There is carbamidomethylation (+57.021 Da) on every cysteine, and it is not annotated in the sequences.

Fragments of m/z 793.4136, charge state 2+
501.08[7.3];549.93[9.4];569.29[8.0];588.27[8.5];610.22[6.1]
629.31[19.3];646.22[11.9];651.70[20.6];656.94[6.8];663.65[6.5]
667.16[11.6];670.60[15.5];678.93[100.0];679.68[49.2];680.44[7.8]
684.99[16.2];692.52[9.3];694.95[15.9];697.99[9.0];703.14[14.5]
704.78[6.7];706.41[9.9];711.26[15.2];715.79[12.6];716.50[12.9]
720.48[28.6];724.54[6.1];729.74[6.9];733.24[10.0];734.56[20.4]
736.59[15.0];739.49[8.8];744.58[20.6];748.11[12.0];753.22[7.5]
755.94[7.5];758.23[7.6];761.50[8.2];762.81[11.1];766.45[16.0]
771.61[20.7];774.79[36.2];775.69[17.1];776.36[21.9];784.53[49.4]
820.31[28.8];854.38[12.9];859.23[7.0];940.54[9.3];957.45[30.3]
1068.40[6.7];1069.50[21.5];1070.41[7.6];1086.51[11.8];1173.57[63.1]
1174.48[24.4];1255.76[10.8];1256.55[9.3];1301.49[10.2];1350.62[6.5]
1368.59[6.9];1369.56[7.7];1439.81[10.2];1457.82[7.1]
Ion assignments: y6 646.22; y7 +S 733.24; y8 +S 820.31; y9 +H 957.45; y10 +E 1086.51; y11 +S 1173.57; y12 +K 1301.49; b6 629.31; b7 +H 766.45; b9 +SS 940.54; b10 +E 1069.50; b13 +GEL 1368.59; b13++ 684.99; b14 +A 1439.81; b14++ 720.48; y10-H2O 1068.40; b13-H2O 1350.62; precursor-H2O++ 784.53; b10 M+1 1070.41; y11 M+1 1174.48
Assignment: VGKKSEHSSEGELAK [0.99]
PTMs: none
Elemental formula: C66H112N20O25
Monoisotopic mass: 1584.8107 Da
Error: +1.2 ppm
Bond coverage: 10 of 14
Source protein: Basigin (Bsg, P18572)
Neutral mass: 1584.813 Da

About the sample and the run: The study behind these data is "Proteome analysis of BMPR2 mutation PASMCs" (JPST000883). Material from Mus musculus was analysed. The proteins were cleaved with trypsin. Spectra were acquired on Orbitrap Fusion ETD. Fragment tolerance: 0.5 m/z.